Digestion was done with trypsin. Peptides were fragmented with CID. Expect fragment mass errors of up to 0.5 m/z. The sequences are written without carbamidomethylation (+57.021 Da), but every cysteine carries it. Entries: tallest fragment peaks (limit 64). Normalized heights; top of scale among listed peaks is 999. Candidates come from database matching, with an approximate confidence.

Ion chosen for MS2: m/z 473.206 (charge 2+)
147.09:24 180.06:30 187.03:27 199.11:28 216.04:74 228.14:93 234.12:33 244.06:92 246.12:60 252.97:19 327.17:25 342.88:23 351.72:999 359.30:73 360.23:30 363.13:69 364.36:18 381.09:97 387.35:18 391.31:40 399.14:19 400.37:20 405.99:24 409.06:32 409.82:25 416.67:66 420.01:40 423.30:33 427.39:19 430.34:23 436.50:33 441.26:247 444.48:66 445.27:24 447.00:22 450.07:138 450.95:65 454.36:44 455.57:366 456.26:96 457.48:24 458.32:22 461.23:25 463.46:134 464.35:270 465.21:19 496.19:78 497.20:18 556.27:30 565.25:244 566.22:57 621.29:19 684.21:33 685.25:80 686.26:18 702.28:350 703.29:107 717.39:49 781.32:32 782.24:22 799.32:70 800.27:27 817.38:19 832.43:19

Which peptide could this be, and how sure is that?
- GWHDSSEK (99%)

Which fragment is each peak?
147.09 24 y1
180.06 30 unknown
187.03 27 unknown
199.11 28 unknown
216.04 74 a2
228.14 93 unknown
234.12 33 unknown
244.06 92 b2
246.12 60 unknown
252.97 19 unknown
327.17 25 unknown
342.88 23 unknown
351.72 999 y6++
359.30 73 unknown
360.23 30 unknown
363.13 69 unknown
364.36 18 unknown
381.09 97 b3
387.35 18 unknown
391.31 40 unknown
399.14 19 unknown
400.37 20 unknown
405.99 24 unknown
409.06 32 unknown
409.82 25 unknown
416.67 66 unknown
420.01 40 unknown
423.30 33 unknown
427.39 19 unknown
430.34 23 unknown
436.50 33 unknown
441.26 247 unknown
444.48 66 unknown
445.27 24 unknown
447.00 22 unknown
450.07 138 y4
450.95 65 unknown
454.36 44 unknown
455.57 366 unknown
456.26 96 unknown
457.48 24 unknown
458.32 22 unknown
461.23 25 unknown
463.46 134 unknown
464.35 270 prec-H2O++
465.21 19 unknown
496.19 78 b4
497.20 18 b4 isotope
556.27 30 unknown
565.25 244 y5
566.22 57 y5 isotope
621.29 19 unknown
684.21 33 y6-H2O
685.25 80 y6-NH3
686.26 18 y6-NH3 isotope
702.28 350 y6
703.29 107 y6 isotope
717.39 49 unknown
781.32 32 b7-H2O
782.24 22 unknown
799.32 70 b7
800.27 27 b7 isotope
817.38 19 unknown
832.43 19 unknown

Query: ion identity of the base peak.
At m/z 351.72 the ion is y6++, which denotes the last 6 residues (HDSSEK), charge 2+.

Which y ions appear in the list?
y1, y4, y5 and y6.